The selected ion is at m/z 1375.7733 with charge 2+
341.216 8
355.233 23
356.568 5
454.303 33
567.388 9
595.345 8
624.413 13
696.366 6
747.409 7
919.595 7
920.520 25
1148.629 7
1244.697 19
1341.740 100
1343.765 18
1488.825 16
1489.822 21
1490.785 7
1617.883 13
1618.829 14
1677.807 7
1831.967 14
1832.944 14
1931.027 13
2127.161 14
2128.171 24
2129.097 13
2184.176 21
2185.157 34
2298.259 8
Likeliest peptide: IIQVLGPVVDVEFPPGGLPEVYTALK (confidence 0.90)
Modifications: none | Molecular formula: C131H208N28O36 | Matched intensity: 71% | Bonds covered: 12 of 25 | Organism: Myxococcus xanthus | Measured neutral mass: 2749.532 Da
Assignments:
- 355.233: b3+
- 454.303: b4+
- 567.388: b5+
- 595.345: y5+
- 624.413: b6+
- 919.595: b9+
- 920.520: y8+
- 1244.697: y12+
- 1341.740: y13+
- 1488.825: y14+
- 1489.822: b14-NH3+
- 1617.883: y15+
- 1831.967: y17+
- 1931.027: y18+
- 2127.161: y20+
- 2128.171: y20+ M+1
- 2184.176: y21+

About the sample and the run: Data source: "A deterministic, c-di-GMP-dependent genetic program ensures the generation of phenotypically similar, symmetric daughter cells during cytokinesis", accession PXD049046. The biological source of the sample is Myxococcus xanthus. Sample conditions: material: cells; treatment: biotin 100 µM and cephalexin 35 µg/ml; time: 4 h; medium: 1% CTT liquid medium; extract: streptavidin enrichment of biotinylated proteins, on-bead tryptic digest. Protease: trypsin. Fragmentation was carried out by HCD, with Orbitrap Exploris 480 as the instrument.